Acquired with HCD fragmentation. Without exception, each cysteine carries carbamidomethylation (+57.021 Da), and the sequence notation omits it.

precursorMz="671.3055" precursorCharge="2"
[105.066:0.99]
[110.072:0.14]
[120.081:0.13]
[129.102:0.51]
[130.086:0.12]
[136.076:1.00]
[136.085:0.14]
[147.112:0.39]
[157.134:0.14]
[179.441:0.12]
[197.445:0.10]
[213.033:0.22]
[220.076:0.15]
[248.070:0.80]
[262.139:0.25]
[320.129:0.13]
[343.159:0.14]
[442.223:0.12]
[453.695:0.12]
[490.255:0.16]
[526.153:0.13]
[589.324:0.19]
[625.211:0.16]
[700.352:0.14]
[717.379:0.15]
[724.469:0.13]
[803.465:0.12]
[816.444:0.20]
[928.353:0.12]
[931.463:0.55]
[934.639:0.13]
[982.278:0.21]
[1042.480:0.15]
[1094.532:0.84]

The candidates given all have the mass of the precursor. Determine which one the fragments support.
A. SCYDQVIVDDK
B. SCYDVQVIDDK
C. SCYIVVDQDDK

(B)

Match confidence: very high, 99%
Ions assigned: 147.11 (y1); 262.14 (y2); 490.26 (y4); 589.32 (y5); 717.38 (y6); 816.44 (y7); 931.46 (y8); 1094.53 (y9); 248.07 (b2); 526.15 (b4); 129.10 (y1-H2O); 130.09 (y1-NH3); 700.35 (y6-NH3); 220.08 (a2); 343.16 (int(DVQ)); 136.08 (imm(Y))